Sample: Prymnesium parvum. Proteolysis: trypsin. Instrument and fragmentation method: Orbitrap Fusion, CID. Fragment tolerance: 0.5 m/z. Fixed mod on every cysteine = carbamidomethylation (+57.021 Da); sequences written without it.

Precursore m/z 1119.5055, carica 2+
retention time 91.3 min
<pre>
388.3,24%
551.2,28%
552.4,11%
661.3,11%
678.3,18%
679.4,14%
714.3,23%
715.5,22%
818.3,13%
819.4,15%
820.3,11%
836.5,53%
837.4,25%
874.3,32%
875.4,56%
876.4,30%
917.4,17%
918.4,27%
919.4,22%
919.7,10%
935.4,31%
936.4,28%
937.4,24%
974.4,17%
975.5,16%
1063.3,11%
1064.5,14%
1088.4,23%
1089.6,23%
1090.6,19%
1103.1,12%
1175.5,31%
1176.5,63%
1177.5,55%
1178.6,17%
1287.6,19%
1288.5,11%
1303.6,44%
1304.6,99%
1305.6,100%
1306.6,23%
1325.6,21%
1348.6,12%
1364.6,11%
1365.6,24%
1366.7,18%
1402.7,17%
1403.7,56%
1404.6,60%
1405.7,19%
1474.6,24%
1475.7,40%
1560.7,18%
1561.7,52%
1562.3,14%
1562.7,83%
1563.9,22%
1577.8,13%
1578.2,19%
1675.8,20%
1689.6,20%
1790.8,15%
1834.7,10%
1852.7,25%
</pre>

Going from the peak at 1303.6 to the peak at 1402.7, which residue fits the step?
The gap equals 99.1 and corresponds to valine (V), which has a residue mass of 99.1.

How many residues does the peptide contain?
The peptide has 19 residues.

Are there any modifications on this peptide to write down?
No, none.

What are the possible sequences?
ATNYDISAVQSDVCYYNVR
Confidence: 99%
Alternatives: none

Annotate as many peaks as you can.
y3	388.3
y4	551.2
y4 iso1	552.4
b6-NH3	661.3
b6	678.3
y5	714.3
b8-H2O	818.3
b8-NH3	819.4
b8	836.5
y6	874.3
b9-H2O	917.4
b9-NH3	918.4
b9	935.4
y8	1088.4
y9	1175.5
y10	1303.6
b13	1364.6
y11	1402.7
y13	1560.7

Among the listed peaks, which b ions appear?
b6, b8, b9 and b13.

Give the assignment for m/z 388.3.
The identity of the m/z 388.3 peak is y3: the last 3 residues (NVR), charge 1+.

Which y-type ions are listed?
y3, y4, y5, y6, y8, y9, y10, y11 and y13.

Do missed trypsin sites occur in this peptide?
The peptide contains none.